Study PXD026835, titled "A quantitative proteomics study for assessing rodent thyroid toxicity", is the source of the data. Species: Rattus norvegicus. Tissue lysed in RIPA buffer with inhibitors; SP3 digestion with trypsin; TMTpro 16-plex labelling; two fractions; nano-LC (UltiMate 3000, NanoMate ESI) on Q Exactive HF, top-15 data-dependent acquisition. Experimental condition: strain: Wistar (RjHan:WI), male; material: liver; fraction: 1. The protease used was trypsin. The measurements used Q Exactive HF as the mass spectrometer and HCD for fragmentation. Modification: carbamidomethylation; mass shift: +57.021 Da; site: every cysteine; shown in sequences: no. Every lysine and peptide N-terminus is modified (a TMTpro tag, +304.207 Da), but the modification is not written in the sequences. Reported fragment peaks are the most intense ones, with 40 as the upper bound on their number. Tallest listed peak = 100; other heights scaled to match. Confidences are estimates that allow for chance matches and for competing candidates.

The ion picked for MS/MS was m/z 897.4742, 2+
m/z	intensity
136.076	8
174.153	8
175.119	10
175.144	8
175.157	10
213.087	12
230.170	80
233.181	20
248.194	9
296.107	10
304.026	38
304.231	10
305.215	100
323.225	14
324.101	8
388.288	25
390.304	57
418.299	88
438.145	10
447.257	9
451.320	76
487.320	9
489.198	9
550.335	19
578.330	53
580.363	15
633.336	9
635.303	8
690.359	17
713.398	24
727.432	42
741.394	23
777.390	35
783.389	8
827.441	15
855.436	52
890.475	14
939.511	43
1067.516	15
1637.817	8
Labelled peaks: 451.320: y1 +K, 580.363: y2 +E, 727.432: y3 +F, 939.511: y5 +PD, 418.299: b1 +L, 578.330: b2 +C, 741.394: b3 +Y, 855.436: b4 +N, 1067.516: b6 +PD, 390.304: a1, 550.335: a2, 713.398: a3, 827.441: a4, 213.087: internal PD, 296.107: internal CY-CO, 324.101: internal CY, 438.145: internal CYN, 489.198: internal PDFE, 136.076: imm(Y), 305.215: cleaved tag
Putative peptide: LCYNPDFEK
Estimated confidence: 0.99
Close rivals: none
PTMs: only the fixed ones | Mass error: +1.3 ppm | Explained intensity: 66% | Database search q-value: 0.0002 | Stretches of unproven order: P5-D6